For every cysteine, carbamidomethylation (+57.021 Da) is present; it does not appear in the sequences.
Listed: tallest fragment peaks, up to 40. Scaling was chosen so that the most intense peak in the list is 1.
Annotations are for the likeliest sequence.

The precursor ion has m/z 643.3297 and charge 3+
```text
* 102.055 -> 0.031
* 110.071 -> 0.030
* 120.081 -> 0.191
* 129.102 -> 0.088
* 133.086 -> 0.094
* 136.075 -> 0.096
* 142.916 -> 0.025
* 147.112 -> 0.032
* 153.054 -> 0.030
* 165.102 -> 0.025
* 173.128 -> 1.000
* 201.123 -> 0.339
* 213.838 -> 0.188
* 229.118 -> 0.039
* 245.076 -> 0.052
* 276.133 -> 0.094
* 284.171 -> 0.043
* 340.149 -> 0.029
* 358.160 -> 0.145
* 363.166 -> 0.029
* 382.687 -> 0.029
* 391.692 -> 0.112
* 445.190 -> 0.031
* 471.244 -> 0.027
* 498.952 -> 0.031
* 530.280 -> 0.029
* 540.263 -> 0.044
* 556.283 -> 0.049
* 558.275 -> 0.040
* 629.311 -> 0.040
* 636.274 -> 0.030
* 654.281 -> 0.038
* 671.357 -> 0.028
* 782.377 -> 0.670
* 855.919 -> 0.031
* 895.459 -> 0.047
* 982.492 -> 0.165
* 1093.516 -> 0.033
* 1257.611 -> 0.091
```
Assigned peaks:
102.06  E immonium
110.07  H immonium
120.08  F immonium
129.10  y1-18
147.11  y1
173.13  a2
201.12  b2
229.12  internal DL
245.08  internal ED
276.13  internal FQ
284.17  y2
340.15  internal LED-18
358.16  internal LED
363.17  internal FQS
382.69  y7-18^2
391.69  y7^2
445.19  b4
471.24  internal LEDL
530.28  a5
540.26  b5-18
556.28  y5
558.28  b5
629.31  y11^2
636.27  internal PENASH
671.36  b6
782.38  y7
855.92  y15-17^2
895.46  y8
982.49  y9
1093.52  y10-17
1257.61  y11
Suggested sequence: SLEDLIFQSLPENASHK 0.99
Mods: none; Formula: C85H134N22O29; Monoisotopic mass: 1926.9687 Da; Precursor error: -0.7 ppm; Bonds covered: 10 of 16; Source protein: Arginyl-tRNA--protein transferase 1 (Ate1, Q9Z2A5); Species: Mus musculus; Order not shown by the fragments: S1-L2, E3-D4, F7-Q8, P11-E12, N13-S15

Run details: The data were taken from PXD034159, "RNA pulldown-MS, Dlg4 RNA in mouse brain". Sample from Mus musculus. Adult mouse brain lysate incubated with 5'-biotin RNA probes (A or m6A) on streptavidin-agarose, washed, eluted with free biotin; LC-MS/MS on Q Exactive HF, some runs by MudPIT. The sample: material: brain lysate; extract: RNA pulldown eluate (biotin elution). Protease for the digest: trypsin. MS/MS acquired on Q Exactive HF.